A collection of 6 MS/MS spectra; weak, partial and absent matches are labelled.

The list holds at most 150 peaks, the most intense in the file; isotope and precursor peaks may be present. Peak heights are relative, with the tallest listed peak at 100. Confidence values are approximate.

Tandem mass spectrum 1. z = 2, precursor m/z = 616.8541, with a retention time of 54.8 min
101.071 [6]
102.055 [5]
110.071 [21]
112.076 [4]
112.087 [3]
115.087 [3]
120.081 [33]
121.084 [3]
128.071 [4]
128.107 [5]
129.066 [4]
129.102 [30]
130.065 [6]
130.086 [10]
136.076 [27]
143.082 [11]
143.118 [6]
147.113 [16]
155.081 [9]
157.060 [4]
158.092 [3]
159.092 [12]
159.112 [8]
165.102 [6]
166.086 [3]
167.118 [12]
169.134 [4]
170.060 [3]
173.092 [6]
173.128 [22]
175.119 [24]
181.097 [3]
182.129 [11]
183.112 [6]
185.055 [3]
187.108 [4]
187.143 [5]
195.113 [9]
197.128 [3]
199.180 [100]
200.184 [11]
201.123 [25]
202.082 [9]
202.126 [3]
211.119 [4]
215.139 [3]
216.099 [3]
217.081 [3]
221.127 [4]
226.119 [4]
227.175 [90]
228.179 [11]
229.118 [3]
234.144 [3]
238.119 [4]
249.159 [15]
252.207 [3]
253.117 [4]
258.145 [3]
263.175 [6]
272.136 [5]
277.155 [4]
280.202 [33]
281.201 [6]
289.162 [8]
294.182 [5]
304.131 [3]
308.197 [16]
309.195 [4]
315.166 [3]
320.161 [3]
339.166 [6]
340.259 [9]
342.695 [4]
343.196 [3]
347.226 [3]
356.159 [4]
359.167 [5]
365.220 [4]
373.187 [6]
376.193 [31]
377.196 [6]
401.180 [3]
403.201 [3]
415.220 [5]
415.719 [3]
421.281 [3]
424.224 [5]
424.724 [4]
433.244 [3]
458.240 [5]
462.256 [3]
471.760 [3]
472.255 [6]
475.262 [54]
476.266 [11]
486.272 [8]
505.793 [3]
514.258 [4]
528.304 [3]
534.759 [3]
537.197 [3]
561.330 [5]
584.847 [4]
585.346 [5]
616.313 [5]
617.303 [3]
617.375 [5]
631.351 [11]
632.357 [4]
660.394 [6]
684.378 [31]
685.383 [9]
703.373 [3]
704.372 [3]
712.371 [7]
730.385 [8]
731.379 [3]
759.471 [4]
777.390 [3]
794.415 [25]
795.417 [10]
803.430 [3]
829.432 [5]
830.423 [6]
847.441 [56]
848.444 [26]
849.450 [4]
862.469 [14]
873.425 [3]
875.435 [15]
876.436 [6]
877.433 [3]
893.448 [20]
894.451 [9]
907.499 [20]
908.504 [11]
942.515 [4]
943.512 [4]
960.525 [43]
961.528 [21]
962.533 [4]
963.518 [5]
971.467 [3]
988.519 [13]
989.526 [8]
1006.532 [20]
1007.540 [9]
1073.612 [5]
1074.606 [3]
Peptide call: unassigned

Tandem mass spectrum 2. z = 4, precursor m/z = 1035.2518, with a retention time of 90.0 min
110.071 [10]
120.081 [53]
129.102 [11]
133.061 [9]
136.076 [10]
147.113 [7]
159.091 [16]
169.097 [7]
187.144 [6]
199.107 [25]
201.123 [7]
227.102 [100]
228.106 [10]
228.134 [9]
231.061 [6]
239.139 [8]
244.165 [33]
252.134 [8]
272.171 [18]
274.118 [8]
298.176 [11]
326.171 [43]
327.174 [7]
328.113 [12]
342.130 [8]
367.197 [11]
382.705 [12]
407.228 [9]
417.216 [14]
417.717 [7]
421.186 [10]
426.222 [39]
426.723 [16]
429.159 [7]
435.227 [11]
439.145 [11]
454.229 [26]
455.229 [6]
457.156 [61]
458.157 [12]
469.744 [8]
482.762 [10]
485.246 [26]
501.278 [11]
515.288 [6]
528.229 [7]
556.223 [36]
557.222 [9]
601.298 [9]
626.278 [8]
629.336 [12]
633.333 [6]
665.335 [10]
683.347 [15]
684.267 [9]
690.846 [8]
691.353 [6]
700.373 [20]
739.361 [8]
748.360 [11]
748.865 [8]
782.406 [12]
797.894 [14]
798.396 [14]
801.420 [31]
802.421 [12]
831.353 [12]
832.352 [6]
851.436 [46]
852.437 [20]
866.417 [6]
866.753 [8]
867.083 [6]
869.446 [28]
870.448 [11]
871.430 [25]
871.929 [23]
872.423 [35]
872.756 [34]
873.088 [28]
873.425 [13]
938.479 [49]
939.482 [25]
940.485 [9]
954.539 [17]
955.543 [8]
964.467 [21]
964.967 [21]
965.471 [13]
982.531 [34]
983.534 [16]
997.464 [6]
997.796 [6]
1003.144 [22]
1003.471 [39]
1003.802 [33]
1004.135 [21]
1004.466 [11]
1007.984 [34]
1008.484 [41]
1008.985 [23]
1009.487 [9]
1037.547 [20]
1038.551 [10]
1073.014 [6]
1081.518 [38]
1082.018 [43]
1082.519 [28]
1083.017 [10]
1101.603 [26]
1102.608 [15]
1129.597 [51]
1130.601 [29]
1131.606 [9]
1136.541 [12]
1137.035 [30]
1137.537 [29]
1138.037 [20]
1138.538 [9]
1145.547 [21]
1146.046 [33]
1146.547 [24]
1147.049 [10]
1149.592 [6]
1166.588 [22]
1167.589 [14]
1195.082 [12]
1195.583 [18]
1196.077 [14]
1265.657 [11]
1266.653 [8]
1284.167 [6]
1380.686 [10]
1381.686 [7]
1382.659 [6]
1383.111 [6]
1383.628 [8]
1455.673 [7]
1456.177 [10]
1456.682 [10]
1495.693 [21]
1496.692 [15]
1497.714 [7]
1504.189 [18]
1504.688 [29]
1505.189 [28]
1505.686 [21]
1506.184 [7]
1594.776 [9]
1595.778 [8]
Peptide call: none found

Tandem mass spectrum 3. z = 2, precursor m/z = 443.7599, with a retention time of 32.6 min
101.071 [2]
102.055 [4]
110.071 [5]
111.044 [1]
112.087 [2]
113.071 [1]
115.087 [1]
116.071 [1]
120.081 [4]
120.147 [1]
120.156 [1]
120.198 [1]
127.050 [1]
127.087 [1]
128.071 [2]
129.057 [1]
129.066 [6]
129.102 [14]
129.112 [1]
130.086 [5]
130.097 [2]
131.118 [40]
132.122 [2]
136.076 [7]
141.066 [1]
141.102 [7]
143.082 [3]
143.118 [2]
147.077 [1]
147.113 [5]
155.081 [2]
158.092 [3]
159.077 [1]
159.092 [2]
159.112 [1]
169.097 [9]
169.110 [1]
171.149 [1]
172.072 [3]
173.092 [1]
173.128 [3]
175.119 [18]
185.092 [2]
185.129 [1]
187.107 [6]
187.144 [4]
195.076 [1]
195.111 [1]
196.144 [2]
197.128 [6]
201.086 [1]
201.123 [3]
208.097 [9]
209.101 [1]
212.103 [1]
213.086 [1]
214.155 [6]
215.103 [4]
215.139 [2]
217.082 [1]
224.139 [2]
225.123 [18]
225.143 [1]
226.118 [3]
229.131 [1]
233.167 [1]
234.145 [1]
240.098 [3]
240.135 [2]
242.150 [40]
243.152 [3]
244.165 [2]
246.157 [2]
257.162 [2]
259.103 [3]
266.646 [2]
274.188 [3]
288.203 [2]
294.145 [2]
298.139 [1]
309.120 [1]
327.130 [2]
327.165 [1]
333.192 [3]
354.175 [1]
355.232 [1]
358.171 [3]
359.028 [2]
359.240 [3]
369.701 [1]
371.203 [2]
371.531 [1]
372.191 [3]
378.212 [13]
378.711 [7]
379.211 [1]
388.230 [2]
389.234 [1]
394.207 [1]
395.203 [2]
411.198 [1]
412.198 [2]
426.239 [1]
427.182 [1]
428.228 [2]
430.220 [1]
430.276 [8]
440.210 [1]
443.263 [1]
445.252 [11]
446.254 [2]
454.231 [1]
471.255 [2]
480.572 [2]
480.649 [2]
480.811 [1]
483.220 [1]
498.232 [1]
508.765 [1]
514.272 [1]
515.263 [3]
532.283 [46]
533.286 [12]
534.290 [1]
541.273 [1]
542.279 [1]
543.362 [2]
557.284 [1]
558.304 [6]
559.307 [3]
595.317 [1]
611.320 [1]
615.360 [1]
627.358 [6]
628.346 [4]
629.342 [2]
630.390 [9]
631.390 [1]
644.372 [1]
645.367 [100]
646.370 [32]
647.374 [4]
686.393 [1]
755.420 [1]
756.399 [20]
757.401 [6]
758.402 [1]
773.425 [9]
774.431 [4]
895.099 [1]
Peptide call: no reliable match

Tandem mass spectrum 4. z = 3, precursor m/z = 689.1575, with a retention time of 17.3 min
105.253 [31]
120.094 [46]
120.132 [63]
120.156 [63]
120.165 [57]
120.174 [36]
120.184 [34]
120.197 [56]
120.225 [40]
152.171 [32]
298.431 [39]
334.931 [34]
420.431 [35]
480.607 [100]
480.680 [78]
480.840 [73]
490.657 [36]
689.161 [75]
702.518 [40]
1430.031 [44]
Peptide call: none found

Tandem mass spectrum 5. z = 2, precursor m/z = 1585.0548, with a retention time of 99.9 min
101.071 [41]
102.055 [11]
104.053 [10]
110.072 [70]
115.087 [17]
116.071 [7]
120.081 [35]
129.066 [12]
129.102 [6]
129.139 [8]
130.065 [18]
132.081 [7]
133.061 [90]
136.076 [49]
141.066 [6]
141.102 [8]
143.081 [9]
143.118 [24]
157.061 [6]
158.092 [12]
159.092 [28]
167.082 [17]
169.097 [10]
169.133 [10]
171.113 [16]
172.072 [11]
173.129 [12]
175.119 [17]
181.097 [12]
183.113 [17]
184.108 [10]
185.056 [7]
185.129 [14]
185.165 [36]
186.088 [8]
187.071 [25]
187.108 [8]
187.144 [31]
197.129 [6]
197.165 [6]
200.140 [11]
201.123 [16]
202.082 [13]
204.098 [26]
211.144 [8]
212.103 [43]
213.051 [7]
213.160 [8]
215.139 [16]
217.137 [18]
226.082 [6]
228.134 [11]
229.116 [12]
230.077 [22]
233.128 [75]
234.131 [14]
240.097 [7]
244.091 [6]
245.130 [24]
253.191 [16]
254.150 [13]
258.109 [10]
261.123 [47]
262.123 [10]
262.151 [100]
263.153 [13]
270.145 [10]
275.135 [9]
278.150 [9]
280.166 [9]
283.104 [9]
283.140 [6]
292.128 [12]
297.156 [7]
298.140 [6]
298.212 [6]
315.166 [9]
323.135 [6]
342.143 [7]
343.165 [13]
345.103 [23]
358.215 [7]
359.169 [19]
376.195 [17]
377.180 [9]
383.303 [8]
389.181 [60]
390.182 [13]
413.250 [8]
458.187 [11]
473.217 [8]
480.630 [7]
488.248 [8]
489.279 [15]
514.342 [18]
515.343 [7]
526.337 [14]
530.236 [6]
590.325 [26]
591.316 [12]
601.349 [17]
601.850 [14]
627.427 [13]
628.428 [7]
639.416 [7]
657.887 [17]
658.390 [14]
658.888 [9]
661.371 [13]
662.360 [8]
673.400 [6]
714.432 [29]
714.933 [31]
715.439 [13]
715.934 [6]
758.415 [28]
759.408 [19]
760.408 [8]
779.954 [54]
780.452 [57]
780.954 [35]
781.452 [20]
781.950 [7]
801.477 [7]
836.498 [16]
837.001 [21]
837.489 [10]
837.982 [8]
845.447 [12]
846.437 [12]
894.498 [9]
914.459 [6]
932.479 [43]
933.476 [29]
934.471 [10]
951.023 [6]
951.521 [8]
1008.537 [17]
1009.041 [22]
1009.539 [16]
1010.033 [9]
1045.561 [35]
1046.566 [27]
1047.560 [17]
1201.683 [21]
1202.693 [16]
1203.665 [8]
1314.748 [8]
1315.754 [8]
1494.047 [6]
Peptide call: unassigned

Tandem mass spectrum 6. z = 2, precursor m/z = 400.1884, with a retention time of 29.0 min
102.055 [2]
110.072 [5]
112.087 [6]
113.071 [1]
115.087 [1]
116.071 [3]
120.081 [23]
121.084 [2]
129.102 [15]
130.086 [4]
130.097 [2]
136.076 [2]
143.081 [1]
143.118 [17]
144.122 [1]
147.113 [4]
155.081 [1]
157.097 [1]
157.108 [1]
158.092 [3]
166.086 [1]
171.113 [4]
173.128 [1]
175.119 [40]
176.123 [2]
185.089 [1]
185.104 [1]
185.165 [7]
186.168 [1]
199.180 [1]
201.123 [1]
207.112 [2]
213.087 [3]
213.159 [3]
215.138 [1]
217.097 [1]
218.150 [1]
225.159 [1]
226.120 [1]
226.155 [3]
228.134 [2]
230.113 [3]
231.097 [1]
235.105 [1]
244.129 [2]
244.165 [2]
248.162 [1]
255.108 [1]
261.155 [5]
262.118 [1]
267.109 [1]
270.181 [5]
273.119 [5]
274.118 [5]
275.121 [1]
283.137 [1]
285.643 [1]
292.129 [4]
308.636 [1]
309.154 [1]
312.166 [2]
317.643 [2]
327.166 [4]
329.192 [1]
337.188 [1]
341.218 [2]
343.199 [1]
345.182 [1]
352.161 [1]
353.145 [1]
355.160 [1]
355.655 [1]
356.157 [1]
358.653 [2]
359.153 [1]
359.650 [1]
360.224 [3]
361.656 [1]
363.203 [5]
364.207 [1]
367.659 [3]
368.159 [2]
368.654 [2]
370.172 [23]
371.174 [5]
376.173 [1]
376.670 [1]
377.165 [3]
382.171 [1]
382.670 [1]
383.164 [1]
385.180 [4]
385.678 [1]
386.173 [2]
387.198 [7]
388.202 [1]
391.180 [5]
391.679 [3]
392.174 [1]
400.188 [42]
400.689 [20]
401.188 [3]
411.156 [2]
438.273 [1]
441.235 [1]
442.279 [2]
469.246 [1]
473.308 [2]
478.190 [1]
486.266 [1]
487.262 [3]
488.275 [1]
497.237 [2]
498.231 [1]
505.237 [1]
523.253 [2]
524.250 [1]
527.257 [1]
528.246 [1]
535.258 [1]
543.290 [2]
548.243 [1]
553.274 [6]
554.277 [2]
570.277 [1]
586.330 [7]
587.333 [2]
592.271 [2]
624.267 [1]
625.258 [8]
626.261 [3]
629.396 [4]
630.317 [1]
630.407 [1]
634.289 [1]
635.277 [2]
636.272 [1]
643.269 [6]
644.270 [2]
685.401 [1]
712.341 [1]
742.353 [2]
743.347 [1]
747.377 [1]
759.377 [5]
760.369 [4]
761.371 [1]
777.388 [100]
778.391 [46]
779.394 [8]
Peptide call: unassigned

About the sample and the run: Organism of origin: Drosophila melanogaster. The protein sample was treated with trypsin for digestion. Note that the data were acquired on Q Exactive with HCD fragmentation.